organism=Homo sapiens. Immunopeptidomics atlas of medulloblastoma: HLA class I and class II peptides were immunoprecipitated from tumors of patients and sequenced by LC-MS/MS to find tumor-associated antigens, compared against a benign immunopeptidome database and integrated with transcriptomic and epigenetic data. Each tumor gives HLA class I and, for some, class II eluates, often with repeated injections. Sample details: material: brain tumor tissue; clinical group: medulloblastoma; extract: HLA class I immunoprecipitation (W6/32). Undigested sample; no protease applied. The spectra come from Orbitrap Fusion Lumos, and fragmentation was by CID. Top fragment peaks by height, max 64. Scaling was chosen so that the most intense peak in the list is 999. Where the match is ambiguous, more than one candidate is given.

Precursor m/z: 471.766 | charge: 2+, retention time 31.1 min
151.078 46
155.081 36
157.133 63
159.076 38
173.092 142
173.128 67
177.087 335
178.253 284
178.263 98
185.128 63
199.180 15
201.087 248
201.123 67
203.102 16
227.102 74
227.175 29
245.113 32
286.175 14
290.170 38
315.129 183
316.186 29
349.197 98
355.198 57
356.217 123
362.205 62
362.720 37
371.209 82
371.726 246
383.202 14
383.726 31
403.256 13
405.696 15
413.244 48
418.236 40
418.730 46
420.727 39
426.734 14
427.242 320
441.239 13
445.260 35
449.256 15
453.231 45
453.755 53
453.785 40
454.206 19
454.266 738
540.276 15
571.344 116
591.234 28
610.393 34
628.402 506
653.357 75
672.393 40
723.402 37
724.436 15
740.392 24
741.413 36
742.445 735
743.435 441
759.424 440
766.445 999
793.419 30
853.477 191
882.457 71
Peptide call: AENPKLISA
Assignment confidence: 0.99
Mods: none | Calculated monoisotopic mass: 941.5182 Da | Intensity explained: 56% | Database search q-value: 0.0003 | From protein: Putative ATP-dependent RNA helicase DHX57 (DHX57, Q6P158) | Residues: 1207-1215 | Species: Homo sapiens | Precursor neutral mass: 941.517 Da
Fragment ions: 159.076 (y2-18), 173.092 (a2), 173.128 (internal IS-28), 177.087 (y2), 199.180 (internal LI-28), 201.087 (b2), 201.123 (internal IS), 227.175 (internal LI), 290.170 (y3), 315.129 (b3), 362.720 (y7-18^2+), 371.726 (y7^2+), 383.726 (b7^2+), 403.256 (y4), 418.236 (b8-18^2+), 418.730 (b8-17^2+), 427.242 (b8^2+), 540.276 (b5), 610.393 (y6-18), 628.402 (y6), 653.357 (b6), 724.436 (y7-18), 742.445 (y7), 766.445 (b7), 853.477 (b8)